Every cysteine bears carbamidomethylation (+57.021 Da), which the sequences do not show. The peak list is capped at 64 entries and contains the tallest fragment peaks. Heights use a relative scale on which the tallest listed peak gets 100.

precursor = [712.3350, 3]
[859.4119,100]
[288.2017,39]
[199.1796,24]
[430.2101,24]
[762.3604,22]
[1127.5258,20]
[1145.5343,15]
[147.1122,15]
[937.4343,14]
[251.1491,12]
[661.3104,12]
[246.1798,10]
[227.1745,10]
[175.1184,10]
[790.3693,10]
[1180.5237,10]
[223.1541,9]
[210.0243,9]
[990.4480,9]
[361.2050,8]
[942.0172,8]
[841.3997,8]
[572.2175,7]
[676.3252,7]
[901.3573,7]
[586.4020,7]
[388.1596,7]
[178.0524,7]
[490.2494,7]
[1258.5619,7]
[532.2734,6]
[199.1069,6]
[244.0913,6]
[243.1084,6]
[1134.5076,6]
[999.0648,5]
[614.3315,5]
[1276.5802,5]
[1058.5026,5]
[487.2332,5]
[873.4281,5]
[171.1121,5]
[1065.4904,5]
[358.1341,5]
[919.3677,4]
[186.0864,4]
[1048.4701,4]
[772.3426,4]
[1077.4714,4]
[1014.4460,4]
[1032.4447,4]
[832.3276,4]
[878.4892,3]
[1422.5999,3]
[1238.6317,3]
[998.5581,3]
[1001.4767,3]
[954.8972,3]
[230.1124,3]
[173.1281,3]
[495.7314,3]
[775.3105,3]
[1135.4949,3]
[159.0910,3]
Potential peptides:
1. LLSYHVCQGSMPTEEDLR, probability 99%
Modifications: only the fixed ones
Formula: C90H143N25O31S2
Calculated mass: 2133.9823 Da
Bonds covered: 13 of 17
Protein: BRD4-interacting chromatin-remodeling complex-associated protein-like (Bicral, Q8CHH5)
Measured neutral mass: 2133.983 Da
Stretches of unproven order: S3-H5, E15-D16
Peak labels: y7+ 859.4119 | y2+ 288.2017 | a2+ 199.1796 | y7++ 430.2101 | y6+ 762.3604 | b10-H2O+ 1127.5258 | b10+ 1145.5343 | y5+ 661.3104 | b2+ 227.1745 | y1+ 175.1184 | y8+ 990.4480 | y7-H2O+ 841.3997 | internal PTEED 572.2175 | internal SYH 388.1596 | b11-H2O+ 1258.5619 | y4+ 532.2734 | internal PT 199.1069 | y10+ 1134.5076 | b5+ 614.3315 | b11+ 1276.5802 | b9+ 1058.5026 | internal SYHV 487.2332 | b7+ 873.4281 | internal PT-CO 171.1121 | internal QG 186.0864 | y9+ 1077.4714 | y12+ 1422.5999 | b8+ 1001.4767 | y16++ 954.8972 | y8++ 495.7314 | y10+ iso1 1135.4949

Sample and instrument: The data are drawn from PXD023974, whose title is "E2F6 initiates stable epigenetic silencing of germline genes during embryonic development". The sample is from Mus musculus. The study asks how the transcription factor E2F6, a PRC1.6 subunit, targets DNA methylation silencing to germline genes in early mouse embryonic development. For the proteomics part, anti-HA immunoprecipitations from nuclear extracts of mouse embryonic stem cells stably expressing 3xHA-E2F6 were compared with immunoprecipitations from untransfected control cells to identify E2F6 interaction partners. Experimental condition: strain: E14TG2a embryonic stem cells; material: nuclear extract; genotype: 3xHA-E2F6 expressing; treatment: anti-HA immunoprecipitation. Spectra were acquired on Q Exactive Plus.